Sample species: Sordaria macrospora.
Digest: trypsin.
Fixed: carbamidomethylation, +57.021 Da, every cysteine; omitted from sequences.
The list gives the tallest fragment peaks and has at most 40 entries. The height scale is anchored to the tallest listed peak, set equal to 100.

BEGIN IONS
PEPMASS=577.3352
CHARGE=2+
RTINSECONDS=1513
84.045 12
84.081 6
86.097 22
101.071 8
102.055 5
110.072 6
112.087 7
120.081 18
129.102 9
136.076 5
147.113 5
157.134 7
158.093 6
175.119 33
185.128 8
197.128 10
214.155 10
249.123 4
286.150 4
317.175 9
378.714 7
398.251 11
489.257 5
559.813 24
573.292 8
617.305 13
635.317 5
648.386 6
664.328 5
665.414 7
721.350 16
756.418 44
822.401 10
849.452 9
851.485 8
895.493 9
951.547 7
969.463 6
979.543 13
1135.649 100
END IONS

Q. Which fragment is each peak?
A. {"y1 +R": 175.12, "y3 +WQ": 489.26, "y6 +PGL": 756.42, "y6++": 378.71, "b3 +QIR": 398.25, "b6 +PGL": 665.41, "b7 +W": 851.49, "b8 +Q": 979.54, "y1-NH3": 158.09, "y2-NH3": 286.15, "y7-NH3": 895.49, "b6-NH3": 648.39, "a1": 101.07, "a2": 214.16, "a8": 951.55, "imm Q-NH3": 84.05, "imm L/I": 86.10, "imm R-NH3": 112.09}

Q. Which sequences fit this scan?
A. {"QIRPGLWQR": "very high"}

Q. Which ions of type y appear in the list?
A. y1, y3 and y6.

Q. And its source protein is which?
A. Uncharacterized protein (SMACR_08951, A0A8S8ZRW8), residues 17 to 25.

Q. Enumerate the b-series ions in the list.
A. b3, b6, b7 and b8.